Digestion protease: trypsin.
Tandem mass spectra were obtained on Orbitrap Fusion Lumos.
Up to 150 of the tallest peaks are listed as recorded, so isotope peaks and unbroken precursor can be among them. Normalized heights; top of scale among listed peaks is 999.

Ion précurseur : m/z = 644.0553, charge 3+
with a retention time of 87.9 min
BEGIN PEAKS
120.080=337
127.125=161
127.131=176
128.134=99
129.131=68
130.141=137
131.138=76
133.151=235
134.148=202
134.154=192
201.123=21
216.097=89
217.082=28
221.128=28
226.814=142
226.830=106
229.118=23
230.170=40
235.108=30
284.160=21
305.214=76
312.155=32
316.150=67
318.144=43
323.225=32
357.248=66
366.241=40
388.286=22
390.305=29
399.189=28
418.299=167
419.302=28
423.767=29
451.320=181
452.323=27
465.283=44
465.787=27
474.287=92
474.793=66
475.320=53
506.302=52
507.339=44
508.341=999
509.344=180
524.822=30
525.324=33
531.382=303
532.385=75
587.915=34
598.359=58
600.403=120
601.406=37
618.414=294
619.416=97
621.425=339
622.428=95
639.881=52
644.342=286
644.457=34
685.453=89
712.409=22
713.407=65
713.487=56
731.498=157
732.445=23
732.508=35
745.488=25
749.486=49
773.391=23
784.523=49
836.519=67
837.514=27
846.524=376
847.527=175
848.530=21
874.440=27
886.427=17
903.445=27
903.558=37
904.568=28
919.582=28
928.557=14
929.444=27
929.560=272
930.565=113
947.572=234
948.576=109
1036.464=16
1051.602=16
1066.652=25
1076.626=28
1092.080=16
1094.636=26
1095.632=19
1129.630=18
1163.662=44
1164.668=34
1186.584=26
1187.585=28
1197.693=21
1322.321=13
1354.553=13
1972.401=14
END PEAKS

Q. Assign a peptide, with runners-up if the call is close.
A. (+304.21)-LISLDTFSQLGK(+304.21) [secure]

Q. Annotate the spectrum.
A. 120.080: Imm-F, 127.125: reporter ion, 127.131: reporter ion, 128.134: reporter ion, 129.131: reporter ion, 130.141: reporter ion, 131.138: reporter ion, 133.151: reporter ion, 134.148: reporter ion, 134.154: reporter ion, 201.123: IS internal, 216.097: SQ internal, 217.082: DT internal, 229.118: LD internal, 235.108: FS internal, 305.214: intact tag, 316.150: SLD internal, 390.305: a1, 418.299: b1, 419.302: b1+i, 451.320: y1, 452.323: y1+i, 508.341: y2, 509.344: y2+i, 531.382: b2, 532.385: b2+i, 600.403: b3-18, 601.406: b3-18+i, 618.414: b3, 619.416: b3+i, 621.425: y3, 622.428: y3+i, 713.487: b4-18, 731.498: b4, 749.486: y4, 836.519: y5, 846.524: b5, 847.527: b5+i, 848.530: b5+2i, 919.582: a6, 929.560: b6-18, 930.565: b6-18+i, 947.572: b6, 948.576: b6+i, 1066.652: a7, 1076.626: b7-18, 1094.636: b7, 1095.632: b7+i, 1163.662: b8-18, 1164.668: b8-18+i
Likely also present: (+304.21)-GLPLVLLTNYPSQTGQDLANR/4 at m/z 644.36, with 475.320: b2, 685.453: b4, 773.391: y7, 784.523: b5, 874.440: y8, 1186.584: y11